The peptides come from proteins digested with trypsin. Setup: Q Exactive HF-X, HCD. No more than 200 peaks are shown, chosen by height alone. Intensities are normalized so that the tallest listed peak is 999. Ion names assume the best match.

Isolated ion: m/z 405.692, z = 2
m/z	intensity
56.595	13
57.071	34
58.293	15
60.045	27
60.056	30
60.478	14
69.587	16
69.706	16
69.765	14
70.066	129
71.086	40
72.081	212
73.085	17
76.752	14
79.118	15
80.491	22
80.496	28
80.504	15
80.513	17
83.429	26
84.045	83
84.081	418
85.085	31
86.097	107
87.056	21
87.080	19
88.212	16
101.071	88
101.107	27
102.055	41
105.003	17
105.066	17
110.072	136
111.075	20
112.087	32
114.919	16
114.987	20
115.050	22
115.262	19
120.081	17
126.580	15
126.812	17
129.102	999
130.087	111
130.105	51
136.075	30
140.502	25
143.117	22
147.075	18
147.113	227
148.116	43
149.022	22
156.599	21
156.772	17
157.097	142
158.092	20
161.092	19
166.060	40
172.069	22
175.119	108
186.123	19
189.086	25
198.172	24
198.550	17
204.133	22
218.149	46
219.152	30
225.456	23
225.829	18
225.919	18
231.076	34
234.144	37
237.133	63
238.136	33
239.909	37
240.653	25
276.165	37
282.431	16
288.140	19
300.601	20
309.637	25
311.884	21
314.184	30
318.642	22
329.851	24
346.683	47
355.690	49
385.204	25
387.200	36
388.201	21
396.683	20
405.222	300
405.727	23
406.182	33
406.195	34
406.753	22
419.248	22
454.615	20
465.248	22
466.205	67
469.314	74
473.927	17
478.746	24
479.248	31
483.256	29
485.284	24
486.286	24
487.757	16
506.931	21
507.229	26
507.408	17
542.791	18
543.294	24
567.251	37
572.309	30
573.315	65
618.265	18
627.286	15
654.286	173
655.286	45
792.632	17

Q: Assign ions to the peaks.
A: 175.119 -> y1+ +R, 276.165 -> y2+ +T, 466.205 -> y4+ +CS, 567.251 -> y5+ +T, 654.286 -> y6+ +S, 157.097 -> b2+ +GV, 158.092 -> y1-NH3+, 318.642 -> y6-H2O++, 129.102 -> a2+, 396.683 -> precursor-H2O++, 60.045 -> immonium S, 72.081 -> immonium V, 112.087 -> immonium R-NH3, 73.085 -> immonium V isotope, 130.105 -> a2+ isotope, 655.286 -> y6+ isotope

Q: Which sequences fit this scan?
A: GVSTCSTR (prob. 0.95)

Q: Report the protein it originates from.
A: Keratin, type I cytoskeletal 13 (KRT13, P13646), residues 28 to 35.

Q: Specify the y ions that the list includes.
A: y1, y2, y4, y5 and y6.

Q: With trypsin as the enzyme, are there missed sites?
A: None.